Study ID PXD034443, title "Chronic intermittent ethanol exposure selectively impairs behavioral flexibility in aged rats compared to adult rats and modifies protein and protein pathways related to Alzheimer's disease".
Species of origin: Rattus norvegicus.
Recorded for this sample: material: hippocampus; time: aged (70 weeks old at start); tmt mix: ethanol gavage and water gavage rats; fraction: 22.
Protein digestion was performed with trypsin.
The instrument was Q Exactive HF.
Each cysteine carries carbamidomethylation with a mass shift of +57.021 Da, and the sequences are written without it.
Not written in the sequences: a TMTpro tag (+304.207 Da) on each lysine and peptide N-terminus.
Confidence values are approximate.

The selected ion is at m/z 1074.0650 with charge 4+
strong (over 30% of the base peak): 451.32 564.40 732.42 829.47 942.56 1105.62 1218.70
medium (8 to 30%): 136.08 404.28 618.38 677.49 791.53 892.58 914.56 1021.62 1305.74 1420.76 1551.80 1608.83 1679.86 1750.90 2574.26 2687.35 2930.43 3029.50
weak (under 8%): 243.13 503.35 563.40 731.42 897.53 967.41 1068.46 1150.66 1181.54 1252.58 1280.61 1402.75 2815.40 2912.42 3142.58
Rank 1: VVDNPIYLSDMGAALTGAESHELQDVLEETNILK
Chance of being right: 99%
Modified residues: only the fixed ones | Chemical formula: C176[13C]14H308N42[15N]4O63S | Share of listed intensity explained: 85% | Bond coverage: 21 of 33 | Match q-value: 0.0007 | Taxon: Rattus norvegicus
Peak annotations:
imm. Y: 136.08
internal EL: 243.13
b1: 404.28
y1: 451.32
b2: 503.35
y2: 564.40
b3: 618.38
y3: 677.49
b4: 732.42
y4: 791.53
b5: 829.47
y5: 892.58
a6: 914.56
b6: 942.56
y6: 1021.62
b7: 1105.62
y7: 1150.66
b8: 1218.70
b9: 1305.74
b10-H2O: 1402.75
b10: 1420.76
b11: 1551.80
b12: 1608.83
b13: 1679.86
b14: 1750.90